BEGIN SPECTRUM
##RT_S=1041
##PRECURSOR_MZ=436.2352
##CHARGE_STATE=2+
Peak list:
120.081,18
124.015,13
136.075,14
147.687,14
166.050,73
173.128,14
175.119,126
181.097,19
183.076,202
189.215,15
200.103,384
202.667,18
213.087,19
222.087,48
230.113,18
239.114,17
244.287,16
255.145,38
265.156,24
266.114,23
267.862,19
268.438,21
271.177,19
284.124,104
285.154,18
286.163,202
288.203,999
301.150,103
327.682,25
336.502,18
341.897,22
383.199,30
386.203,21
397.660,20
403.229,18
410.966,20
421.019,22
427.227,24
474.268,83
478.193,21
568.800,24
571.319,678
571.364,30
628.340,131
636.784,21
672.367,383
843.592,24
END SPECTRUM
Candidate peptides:
1. AQTPADLR, probability 0.99
Mass error: -0.1 ppm
Protein's organism: Candidatus Thiodictyon
Neutral mass: 870.456 Da
Order not shown by the fragments: A1-Q2
Ion assignments:
175.119 y1
183.076 b2-NH3
200.103 b2
230.113 internal QT
271.177 y2-NH3
284.124 b3-NH3
286.163 y5++
288.203 y2
301.150 b3
327.682 y6-H2O++
386.203 y3-NH3
403.229 y3
427.227 prec-H2O++
474.268 y4
571.319 y5
672.367 y6

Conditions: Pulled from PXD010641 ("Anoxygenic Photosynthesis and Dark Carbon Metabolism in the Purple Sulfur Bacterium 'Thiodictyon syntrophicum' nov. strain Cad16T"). The sample was sourced from Candidatus Thiodictyon syntrophicum str. Cad16. Recorded for this sample: strain: Cad16T; genome: GCA_002813775.1; material: cells from in situ dialysis bag culture; medium: autotrophic Pfennig's medium II; setting: Lake Cadagno chemocline, in situ. The protein sample was treated with trypsin for digestion. Acquisition: HCD on Q Exactive.